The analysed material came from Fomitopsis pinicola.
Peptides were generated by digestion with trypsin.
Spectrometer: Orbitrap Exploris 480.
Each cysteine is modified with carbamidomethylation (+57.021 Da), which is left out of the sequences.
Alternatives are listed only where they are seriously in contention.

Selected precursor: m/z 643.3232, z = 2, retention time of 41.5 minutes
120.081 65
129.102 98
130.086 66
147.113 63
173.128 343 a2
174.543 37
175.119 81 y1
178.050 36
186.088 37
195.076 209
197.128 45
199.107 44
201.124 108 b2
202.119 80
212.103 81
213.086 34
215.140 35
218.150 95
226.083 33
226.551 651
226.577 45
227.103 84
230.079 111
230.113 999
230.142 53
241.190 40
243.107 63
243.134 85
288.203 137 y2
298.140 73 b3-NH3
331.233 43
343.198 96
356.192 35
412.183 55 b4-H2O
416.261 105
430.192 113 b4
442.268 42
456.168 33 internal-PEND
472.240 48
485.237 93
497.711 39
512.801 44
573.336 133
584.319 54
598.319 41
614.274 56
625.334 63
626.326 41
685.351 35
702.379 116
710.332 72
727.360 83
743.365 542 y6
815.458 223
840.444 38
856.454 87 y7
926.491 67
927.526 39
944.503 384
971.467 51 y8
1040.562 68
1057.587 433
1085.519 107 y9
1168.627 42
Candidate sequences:
- SINDLPENDIR [99%]
Modifications: none | Theoretical neutral mass: 1284.6310 Da | Mass error: +0.7 ppm | Intensity explained: 23% | Bond coverage: 6 of 10 | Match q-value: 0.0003 | From protein: NADP-dependent oxidoreductase domain-containing protein (FOMPIDRAFT_1021199, S8EM75) | Position in protein: 228-238
Probably co-isolated: TQIELENQIAK [z=2] - y1 at 147.11 | y2 at 218.15 | b2 at 230.11 | y3 at 331.23 | b3 at 343.20 | b4 at 472.24 | y5 at 573.34 | y6 at 702.38 | y7 at 815.46 | y8 at 944.50 | y9 at 1057.59